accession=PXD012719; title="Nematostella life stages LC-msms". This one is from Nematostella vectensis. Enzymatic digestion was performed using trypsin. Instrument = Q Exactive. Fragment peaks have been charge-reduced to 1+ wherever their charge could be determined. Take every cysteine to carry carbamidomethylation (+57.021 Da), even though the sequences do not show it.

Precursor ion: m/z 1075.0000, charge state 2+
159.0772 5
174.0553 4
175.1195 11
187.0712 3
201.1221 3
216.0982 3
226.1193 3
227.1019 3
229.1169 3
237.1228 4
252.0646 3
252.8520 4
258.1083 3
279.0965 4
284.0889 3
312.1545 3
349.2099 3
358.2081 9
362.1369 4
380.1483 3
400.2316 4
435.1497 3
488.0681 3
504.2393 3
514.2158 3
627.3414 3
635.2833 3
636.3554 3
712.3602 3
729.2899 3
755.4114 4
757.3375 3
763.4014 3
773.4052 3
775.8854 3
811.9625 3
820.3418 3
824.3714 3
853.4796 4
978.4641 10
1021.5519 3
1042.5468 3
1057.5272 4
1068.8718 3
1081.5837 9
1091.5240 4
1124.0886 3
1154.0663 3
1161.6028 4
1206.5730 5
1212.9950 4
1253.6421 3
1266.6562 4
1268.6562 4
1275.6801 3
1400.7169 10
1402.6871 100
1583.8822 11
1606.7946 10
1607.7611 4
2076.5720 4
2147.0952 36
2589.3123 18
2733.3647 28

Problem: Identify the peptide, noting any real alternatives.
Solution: YDTYGFPVDLTELMAEER, fairly confident, 90%

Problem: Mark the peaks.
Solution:
175.1195,y1
504.2393,y4
635.2833,y5
978.4641,y8
1091.5240,y9
1206.5730,y10
1402.6871,y12
1606.7946,y14
279.0965,b2
380.1483,b3
362.1369,b3-H2O
729.2899,b6-H2O
312.1545,internal-PVD

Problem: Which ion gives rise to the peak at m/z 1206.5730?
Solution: mz=1206.5730; ion=y10; description=the last 10 residues (DLTELMAEER), charge 1+